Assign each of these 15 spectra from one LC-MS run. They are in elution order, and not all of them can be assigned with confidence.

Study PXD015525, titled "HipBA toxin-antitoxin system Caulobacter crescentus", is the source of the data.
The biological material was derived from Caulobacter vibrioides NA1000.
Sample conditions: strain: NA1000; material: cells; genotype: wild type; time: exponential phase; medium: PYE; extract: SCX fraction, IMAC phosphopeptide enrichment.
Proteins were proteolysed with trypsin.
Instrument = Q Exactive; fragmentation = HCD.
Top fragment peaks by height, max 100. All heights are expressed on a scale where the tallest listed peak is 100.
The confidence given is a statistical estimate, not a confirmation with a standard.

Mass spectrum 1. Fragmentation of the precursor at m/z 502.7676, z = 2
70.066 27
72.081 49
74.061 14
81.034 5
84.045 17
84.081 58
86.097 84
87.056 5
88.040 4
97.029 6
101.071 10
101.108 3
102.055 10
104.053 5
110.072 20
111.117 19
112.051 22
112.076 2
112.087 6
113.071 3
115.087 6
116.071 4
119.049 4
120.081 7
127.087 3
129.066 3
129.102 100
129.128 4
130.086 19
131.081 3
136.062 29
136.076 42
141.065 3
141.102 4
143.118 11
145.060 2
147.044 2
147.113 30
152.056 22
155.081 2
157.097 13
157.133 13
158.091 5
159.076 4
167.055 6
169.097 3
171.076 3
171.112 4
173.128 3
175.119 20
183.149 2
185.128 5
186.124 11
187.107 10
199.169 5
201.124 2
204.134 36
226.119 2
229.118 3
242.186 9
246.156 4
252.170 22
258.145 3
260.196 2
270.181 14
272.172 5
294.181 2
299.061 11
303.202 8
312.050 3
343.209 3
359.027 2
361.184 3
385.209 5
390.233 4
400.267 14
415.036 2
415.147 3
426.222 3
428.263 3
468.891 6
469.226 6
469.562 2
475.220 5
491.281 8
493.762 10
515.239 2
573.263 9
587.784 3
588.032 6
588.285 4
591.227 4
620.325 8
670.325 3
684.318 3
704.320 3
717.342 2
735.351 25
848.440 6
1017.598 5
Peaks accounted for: 147.113 [y1], 204.134 [y2], 303.202 [y3], 390.233 [y4], 491.281 [y5], 620.325 [y6], 735.351 [y7], 848.440 [y8], 157.097 [b1], 270.181 [b2], 385.209 [b3], 130.086 [y1-NH3], 186.124 [y2-H2O], 187.107 [y2-NH3], 717.342 [y7-H2O], 252.170 [b2-H2O], 684.318 [b6-H2O], 129.102 [a1], 242.186 [a2], 493.762 [parent-H2O++], 201.124 [LD-CO internal], 229.118 [LD internal], 72.081 [imm. V], 74.061 [imm. T], 84.045 [imm. E-H2O], 84.081 [imm. K-NH3], 86.097 [imm. L/I], 88.040 [imm. D], 101.108 [imm. K], 102.055 [imm. E]
Suggested sequence: (fo)-KLDETSVGK
Match confidence: highly likely, 85%
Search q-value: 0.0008

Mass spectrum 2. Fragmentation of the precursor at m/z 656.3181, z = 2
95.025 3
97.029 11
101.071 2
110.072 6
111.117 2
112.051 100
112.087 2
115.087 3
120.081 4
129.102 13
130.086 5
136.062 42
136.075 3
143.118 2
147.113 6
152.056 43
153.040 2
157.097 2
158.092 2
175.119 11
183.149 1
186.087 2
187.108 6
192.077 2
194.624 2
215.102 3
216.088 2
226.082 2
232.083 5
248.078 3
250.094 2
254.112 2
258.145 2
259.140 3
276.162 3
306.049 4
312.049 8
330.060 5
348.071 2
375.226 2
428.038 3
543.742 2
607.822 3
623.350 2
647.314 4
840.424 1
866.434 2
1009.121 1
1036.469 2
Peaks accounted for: 175.119 [y1], 623.350 [y5], 866.434 [y7], 1036.469 [b9], 158.092 [y1-NH3], 259.140 [y2-NH3], 647.314 [parent-H2O++], 112.087 [imm. R-NH3], 120.081 [imm. F]
Suggested sequence: (fo)-SSSRNETFVTR
Match confidence: less likely, 35%

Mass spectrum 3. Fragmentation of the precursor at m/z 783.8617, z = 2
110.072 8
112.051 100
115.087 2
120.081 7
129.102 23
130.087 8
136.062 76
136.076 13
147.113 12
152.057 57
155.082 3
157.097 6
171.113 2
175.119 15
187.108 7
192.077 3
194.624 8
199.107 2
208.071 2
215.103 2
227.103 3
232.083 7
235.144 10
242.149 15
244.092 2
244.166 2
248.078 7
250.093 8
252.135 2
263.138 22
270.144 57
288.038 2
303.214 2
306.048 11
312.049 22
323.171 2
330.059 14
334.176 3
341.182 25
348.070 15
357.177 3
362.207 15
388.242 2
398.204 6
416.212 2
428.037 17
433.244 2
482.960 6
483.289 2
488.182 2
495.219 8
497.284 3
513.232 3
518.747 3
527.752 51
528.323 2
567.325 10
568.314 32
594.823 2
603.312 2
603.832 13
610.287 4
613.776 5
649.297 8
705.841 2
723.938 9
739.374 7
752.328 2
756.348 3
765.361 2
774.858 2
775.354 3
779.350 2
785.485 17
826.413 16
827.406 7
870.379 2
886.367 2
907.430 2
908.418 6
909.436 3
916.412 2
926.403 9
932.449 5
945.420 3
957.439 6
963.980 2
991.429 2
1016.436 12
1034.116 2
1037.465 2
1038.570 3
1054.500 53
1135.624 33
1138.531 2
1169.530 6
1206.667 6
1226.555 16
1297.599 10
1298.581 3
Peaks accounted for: 147.113 [y1], 303.214 [y2], 567.325 [y4], 739.374 [y6], 826.413 [y7], 957.439 [y8], 1054.500 [y9], 527.752 [y9++], 1169.530 [y10], 1226.555 [y11], 613.776 [y11++], 1297.599 [y12], 649.297 [y12++], 705.841 [y13++], 270.144 [b2], 341.182 [b3], 398.204 [b4], 513.232 [b5], 610.287 [b6], 129.102 [y1-H2O], 130.087 [y1-NH3], 1037.465 [y9-NH3], 518.747 [y9-H2O++], 252.135 [b2-H2O], 323.171 [b3-H2O], 495.219 [b5-H2O], 242.149 [a2], 774.858 [parent-H2O++], 775.354 [parent-NH3++], 244.092 [AGD internal], 357.177 [LAGD internal], 488.182 [PMSGD internal], 136.076 [imm. Y]
Suggested sequence: (fo)-QLAGDPMSGDTYRK
Match confidence: highly likely, 90%
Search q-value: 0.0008

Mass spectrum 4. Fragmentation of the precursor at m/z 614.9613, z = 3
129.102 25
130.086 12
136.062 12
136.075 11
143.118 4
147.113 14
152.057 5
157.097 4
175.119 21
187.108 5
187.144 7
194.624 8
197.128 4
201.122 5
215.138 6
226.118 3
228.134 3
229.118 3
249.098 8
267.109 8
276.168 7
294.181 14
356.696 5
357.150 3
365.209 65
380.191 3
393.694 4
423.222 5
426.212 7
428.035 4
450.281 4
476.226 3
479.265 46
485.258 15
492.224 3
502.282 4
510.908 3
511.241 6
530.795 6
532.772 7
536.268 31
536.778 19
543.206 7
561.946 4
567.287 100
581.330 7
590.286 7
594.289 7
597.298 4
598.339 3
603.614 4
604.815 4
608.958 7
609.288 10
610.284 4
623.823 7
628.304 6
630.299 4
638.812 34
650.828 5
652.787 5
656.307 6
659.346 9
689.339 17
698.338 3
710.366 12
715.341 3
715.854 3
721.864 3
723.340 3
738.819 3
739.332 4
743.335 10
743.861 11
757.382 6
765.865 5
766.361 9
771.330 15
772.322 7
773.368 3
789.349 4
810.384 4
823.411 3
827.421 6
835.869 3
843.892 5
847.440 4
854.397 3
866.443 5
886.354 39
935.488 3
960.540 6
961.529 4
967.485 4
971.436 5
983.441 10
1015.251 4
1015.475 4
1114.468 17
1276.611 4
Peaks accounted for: 175.119 [y1], 502.282 [y4], 365.209 [y6++], 479.265 [y8++], 536.778 [y9++], 594.289 [y10++], 650.828 [y11++], 715.341 [y12++], 743.861 [y13++], 567.287 [y15+++], 357.150 [b3], 543.206 [b5], 656.307 [b6], 771.330 [b7], 886.354 [b8], 1114.468 [b10], 485.258 [y4-NH3], 598.339 [y5-NH3], 356.696 [y6-NH3++], 827.421 [y7-NH3], 628.304 [a6], 743.335 [a7], 608.958 [parent-H2O+++], 609.288 [parent-NH3+++]
Suggested sequence: (fo)-DGRGEIDDIDNLGNRR
Match confidence: more likely than not, 65%

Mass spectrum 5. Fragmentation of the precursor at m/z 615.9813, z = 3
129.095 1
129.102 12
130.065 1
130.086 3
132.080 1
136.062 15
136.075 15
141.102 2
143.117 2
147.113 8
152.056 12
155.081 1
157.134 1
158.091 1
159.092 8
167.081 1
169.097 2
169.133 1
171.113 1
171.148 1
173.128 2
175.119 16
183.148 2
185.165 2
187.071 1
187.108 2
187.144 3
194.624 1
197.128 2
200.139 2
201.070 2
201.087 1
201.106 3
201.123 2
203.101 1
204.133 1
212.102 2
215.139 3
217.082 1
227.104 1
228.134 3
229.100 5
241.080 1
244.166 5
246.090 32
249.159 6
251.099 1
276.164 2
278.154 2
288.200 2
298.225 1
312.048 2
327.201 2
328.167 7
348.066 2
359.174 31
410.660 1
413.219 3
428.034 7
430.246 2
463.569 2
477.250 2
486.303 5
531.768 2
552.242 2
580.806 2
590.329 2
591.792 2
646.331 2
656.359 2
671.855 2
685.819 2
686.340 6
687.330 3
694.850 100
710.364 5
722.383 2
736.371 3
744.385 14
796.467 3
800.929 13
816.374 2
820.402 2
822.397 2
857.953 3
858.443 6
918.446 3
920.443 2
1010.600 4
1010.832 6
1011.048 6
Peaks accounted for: 175.119 [y1], 580.806 [y10++], 646.331 [y11++], 694.850 [y12++], 744.385 [y13++], 800.929 [y14++], 857.953 [y15++], 246.090 [b2], 359.174 [b3], 686.340 [b6], 158.091 [y1-NH3], 169.133 [VP-CO internal], 187.071 [GE internal], 197.128 [VP internal], 200.139 [NL-CO internal], 201.106 [PM-CO internal], 228.134 [NL internal], 229.100 [PM internal], 327.201 [NLV internal], 328.167 [VPM internal]
Suggested sequence: MNLVPMVVEQTSRGER
Match confidence: highly likely, 90%
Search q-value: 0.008

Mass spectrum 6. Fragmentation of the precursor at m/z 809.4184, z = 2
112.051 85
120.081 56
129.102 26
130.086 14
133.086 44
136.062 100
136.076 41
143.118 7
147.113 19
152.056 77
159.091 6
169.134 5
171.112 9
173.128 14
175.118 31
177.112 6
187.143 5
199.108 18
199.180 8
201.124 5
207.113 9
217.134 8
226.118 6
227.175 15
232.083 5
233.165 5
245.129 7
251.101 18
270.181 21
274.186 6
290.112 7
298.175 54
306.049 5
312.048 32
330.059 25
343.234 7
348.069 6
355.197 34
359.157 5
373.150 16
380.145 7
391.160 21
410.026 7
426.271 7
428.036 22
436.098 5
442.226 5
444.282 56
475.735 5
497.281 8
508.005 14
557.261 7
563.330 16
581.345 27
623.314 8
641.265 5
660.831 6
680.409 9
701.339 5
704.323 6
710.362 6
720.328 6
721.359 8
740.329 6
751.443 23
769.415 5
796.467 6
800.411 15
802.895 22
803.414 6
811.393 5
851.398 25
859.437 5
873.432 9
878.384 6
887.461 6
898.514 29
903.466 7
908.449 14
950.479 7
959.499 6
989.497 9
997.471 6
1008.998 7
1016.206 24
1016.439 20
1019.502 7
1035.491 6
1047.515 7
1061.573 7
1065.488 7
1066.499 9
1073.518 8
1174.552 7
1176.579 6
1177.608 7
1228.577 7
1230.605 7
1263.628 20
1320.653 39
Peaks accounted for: 147.113 [y1], 444.282 [y4], 581.345 [y5], 680.409 [y6], 751.443 [y7], 898.514 [y8], 1061.573 [y9], 1263.628 [y11], 1320.653 [y12], 660.831 [y12++], 710.362 [y13++], 199.108 [b2], 298.175 [b3], 355.197 [b4], 442.226 [b5], 557.261 [b6], 720.328 [b7], 1174.552 [b11], 129.102 [y1-H2O], 130.086 [y1-NH3], 426.271 [y4-H2O], 563.330 [y5-H2O], 623.314 [y11-H2O++], 171.112 [a2], 270.181 [a3], 800.411 [parent-H2O++], 359.157 [VGSD internal], 120.081 [imm. F], 136.076 [imm. Y]
Suggested sequence: (fo)-GLVGSDYFAVHPTVK
Match confidence: highly likely, 85%
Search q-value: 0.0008

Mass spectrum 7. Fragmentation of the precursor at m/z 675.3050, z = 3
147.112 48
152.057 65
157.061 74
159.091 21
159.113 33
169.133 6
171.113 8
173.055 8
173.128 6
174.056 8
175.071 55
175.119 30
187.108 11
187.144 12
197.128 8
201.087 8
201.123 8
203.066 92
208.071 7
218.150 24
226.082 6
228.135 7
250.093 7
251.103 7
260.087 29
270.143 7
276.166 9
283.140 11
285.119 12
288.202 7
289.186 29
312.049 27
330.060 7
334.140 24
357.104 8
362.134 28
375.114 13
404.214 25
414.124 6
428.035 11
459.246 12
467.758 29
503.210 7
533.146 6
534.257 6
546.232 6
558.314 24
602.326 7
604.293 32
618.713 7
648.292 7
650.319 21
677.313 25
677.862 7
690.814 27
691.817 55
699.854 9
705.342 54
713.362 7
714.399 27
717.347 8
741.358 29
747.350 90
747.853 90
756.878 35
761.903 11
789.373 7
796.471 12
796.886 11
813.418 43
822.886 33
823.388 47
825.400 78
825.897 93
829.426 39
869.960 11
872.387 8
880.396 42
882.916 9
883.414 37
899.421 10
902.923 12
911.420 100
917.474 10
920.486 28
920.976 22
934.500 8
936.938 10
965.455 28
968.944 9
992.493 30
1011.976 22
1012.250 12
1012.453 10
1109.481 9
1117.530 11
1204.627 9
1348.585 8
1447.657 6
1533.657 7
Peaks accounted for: 147.112 [y1], 218.150 [y2], 289.186 [y3], 404.214 [y4], 604.293 [y6], 705.342 [y7], 1109.481 [y9], 690.814 [y11++], 747.350 [y12++], 796.886 [y13++], 825.400 [y14++], 882.916 [y15++], 911.420 [y16++], 968.944 [y17++], 203.066 [b2], 260.087 [b3], 375.114 [b4], 201.123 [y2-NH3], 357.104 [b4-H2O], 414.124 [b5-H2O], 175.071 [a2], 1012.453 [parent++], 159.091 [imm. W], 747.853 [y12++ 13C], 825.897 [y14++ 13C]
Suggested sequence: SDGDGVLRDWW(diox)TAEDAAK
Match confidence: about even, 45%
Alternative assignments: SDGDGVLRDW(diox)WTAEDAAK (about even, 40%)
These differ only in where the modification sits.

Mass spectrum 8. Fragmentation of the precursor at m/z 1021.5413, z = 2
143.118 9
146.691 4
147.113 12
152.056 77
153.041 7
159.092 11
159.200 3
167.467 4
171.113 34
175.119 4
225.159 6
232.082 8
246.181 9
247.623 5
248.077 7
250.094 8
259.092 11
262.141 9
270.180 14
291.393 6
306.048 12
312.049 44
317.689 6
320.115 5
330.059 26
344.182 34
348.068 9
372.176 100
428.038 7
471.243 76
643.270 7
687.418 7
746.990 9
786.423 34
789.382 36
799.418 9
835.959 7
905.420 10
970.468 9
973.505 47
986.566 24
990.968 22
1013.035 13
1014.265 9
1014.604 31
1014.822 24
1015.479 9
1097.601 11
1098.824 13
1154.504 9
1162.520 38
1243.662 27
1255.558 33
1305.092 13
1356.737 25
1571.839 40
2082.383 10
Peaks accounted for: 147.113 [y1], 246.181 [y2], 687.418 [y6], 986.566 [y9], 1243.662 [y11], 1356.737 [y12], 1571.839 [y14], 786.423 [y14++], 835.959 [y15++], 259.092 [b2], 372.176 [b3], 471.243 [b4], 799.418 [b7], 1097.601 [y10-H2O], 344.182 [a3], 1013.035 [parent-NH3++]
Suggested sequence: (fo)-TELVSQLQEGEIREGVVK
Match confidence: highly likely, 90%
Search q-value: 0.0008

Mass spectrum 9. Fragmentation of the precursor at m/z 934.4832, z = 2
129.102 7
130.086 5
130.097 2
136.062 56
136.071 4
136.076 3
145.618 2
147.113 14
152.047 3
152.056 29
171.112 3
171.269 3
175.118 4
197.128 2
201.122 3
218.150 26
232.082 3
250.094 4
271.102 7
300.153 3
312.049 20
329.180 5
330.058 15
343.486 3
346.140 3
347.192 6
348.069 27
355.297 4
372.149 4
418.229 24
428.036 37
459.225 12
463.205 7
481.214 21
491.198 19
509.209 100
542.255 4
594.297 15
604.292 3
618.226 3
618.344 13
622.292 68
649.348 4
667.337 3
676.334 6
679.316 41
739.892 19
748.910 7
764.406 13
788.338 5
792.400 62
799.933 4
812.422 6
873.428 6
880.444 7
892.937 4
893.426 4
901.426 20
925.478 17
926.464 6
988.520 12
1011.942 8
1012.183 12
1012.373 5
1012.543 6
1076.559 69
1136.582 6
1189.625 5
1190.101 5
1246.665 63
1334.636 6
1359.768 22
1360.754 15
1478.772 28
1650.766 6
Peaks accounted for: 147.113 [y1], 218.150 [y2], 347.192 [y3], 418.229 [y4], 618.344 [y6], 880.444 [y8], 1076.559 [y10], 1246.665 [y12], 748.910 [y14++], 271.102 [b3], 372.149 [b4], 509.209 [b5], 622.292 [b6], 679.316 [b7], 792.400 [b8], 988.520 [b10], 676.334 [b13++], 129.102 [y1-H2O], 130.086 [y1-NH3], 201.122 [y2-NH3], 329.180 [y3-H2O], 491.198 [b5-H2O], 1334.636 [b13-NH3], 481.214 [a5], 594.297 [a6], 764.406 [a8], 925.478 [parent-H2O++], 171.112 [IG internal], 197.128 [PV internal], 300.153 [VAE internal], 459.225 [PVFD internal]
Suggested sequence: (fo)-GGQTHIGLPVFDTVAEAK
Match confidence: highly likely, 85%
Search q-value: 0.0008

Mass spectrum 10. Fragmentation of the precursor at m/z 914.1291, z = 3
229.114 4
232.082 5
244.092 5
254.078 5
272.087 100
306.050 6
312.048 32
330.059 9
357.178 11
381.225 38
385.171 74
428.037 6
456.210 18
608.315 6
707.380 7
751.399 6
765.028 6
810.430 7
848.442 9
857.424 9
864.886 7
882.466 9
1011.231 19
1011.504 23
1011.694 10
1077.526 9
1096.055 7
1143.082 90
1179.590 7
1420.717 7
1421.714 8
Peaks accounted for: 381.225 [y3], 810.430 [y7], 1420.717 [y13], 1143.082 [y21++], 272.087 [b2], 385.171 [b3], 456.210 [b4], 254.078 [b2-H2O], 244.092 [a2], 357.178 [a3], 1421.714 [y13 13C]
Suggested sequence: (fo)-DQIAPPTINLDNPDVEVAMNLAPHK
Match confidence: less likely, 35%

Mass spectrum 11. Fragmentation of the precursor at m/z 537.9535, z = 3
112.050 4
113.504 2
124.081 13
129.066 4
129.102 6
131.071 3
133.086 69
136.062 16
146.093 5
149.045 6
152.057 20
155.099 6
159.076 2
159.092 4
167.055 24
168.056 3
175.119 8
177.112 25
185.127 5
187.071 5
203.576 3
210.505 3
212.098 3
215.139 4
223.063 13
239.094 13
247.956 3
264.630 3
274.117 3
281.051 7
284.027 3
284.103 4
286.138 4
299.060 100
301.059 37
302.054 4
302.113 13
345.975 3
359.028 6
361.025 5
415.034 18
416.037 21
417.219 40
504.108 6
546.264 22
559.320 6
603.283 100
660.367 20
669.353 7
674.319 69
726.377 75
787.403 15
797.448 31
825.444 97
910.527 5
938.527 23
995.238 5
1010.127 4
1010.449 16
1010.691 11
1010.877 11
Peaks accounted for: 175.119 [y1], 417.219 [y4], 546.264 [y5], 603.283 [y6], 674.319 [y7], 787.403 [y8], 669.353 [b5], 726.377 [b6], 825.444 [b7], 938.527 [b8], 264.630 [y5-H2O++], 797.448 [a7], 910.527 [a8], 129.066 [AG internal], 159.076 [EG-CO internal], 185.127 [LA internal], 187.071 [EG internal], 286.138 [EGV internal]
Suggested sequence: (fo)-LRELEGVLAGEGQGR
Match confidence: about even, 50%

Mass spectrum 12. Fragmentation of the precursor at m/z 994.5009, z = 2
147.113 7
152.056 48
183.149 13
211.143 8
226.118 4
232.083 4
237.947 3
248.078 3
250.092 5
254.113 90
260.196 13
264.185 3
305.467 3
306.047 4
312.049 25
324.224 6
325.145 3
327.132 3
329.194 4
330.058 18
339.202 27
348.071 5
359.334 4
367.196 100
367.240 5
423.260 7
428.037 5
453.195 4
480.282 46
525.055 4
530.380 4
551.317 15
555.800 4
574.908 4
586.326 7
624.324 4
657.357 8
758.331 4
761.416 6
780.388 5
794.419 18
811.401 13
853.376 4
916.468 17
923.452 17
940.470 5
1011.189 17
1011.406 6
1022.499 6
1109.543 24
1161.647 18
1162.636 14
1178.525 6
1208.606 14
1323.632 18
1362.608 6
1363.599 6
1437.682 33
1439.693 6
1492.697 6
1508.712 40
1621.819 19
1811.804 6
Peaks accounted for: 147.113 [y1], 260.196 [y2], 423.260 [y3], 586.326 [y4], 657.357 [y5], 794.419 [y6], 923.452 [y7], 1109.543 [y8], 1208.606 [y9], 1323.632 [y10], 1437.682 [y11], 1508.712 [y12], 811.401 [y13++], 916.468 [y15++], 254.113 [b3], 367.196 [b4], 480.282 [b5], 551.317 [b6], 780.388 [b8], 226.118 [a3], 339.202 [a4], 183.149 [PI-CO internal], 211.143 [PI internal], 327.132 [YY internal]
Suggested sequence: (fo)-GAPILANDVWEHAYYLK
Match confidence: highly likely, 90%
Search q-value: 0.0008

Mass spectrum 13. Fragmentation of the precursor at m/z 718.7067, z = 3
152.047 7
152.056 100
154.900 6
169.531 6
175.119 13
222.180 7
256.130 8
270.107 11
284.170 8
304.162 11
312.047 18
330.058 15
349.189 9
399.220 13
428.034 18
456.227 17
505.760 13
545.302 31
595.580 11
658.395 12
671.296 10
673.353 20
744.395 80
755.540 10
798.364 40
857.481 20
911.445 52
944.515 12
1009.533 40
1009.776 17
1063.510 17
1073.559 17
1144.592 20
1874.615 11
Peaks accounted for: 175.119 [y1], 304.162 [y2], 545.302 [y4], 673.353 [y5], 744.395 [y6], 857.481 [y7], 944.515 [y8], 1073.559 [y9], 1144.592 [y10], 798.364 [b7], 911.445 [b8], 456.227 [b8++], 505.760 [b9++]
Suggested sequence: (fo)-KPETDAQLVAESIAQQLER
Match confidence: more likely than not, 75%

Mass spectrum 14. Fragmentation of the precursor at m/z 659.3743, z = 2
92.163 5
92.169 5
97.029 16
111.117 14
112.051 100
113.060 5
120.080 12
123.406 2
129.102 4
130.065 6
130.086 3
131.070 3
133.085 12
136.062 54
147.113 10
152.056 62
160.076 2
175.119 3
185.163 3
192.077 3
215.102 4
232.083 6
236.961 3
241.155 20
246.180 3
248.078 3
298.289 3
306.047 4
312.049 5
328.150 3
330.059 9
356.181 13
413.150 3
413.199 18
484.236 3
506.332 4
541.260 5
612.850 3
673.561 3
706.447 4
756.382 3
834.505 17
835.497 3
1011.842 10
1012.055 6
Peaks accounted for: 147.113 [y1], 246.180 [y2], 506.332 [y4], 706.447 [y6], 834.505 [y8], 241.155 [b2], 356.181 [b3], 413.199 [b4], 484.236 [b5], 541.260 [b6], 129.102 [y1-H2O], 130.086 [y1-NH3], 120.080 [imm. F]
Suggested sequence: (fo)-IVDGAGAVTFLVK
Match confidence: highly likely, 90%
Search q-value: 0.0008

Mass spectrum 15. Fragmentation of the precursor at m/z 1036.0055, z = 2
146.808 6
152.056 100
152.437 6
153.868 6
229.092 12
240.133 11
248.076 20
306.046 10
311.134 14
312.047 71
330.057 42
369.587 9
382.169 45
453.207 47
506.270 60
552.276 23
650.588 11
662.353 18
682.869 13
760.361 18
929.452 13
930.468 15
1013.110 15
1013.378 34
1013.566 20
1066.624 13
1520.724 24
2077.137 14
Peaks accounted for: 506.270 [y4], 662.353 [y6], 760.361 [y12++], 929.452 [y16++], 311.134 [b3], 382.169 [b4], 453.207 [b5], 552.276 [b6], 240.133 [APA internal]
Suggested sequence: (fo)-NAPAAVYELEHWGVPFSR
Match confidence: about even, 40%